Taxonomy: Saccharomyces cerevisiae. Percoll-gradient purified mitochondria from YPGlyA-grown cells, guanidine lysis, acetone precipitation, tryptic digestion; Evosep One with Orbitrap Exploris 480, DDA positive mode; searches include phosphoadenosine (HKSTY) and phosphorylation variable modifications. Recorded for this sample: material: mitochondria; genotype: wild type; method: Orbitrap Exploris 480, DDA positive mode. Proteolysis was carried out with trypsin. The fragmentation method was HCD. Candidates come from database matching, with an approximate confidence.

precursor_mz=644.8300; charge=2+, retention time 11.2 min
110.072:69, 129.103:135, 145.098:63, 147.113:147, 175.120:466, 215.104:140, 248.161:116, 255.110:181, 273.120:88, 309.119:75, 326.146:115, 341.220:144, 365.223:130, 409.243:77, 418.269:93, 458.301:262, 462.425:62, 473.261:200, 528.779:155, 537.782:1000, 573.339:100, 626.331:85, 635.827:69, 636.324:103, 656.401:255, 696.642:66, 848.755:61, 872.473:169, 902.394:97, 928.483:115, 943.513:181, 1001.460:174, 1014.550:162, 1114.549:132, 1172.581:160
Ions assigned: 175.12 y1 +R | 573.34 y5 | 365.22 y6 2+ +R | 473.26 y8 2+ +SE | 537.78 y9 2+ +E | 215.10 b2 +VD | 902.39 b8 | 1001.46 b9 +V | 1114.55 b10 +L | 928.48 y8-NH3 | 528.78 y9-H2O 2+ | 635.83 p-H2O 2+ | 636.32 p-NH3 2+
Leading candidate: VDESERGEVLR
Match confidence: 0.99
Mods: none | Elemental formula: C52H89N17O21 | Error: +2.8 ppm | Bonds covered: 7 of 10 | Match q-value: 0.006 | Protein: Mitochondrial inner membrane i-AAA protease supercomplex subunit MGR3 (MGR3, Q04472) | Protein positions: 194-204 | Organism: Saccharomyces cerevisiae | Observed mass: 1287.645 Da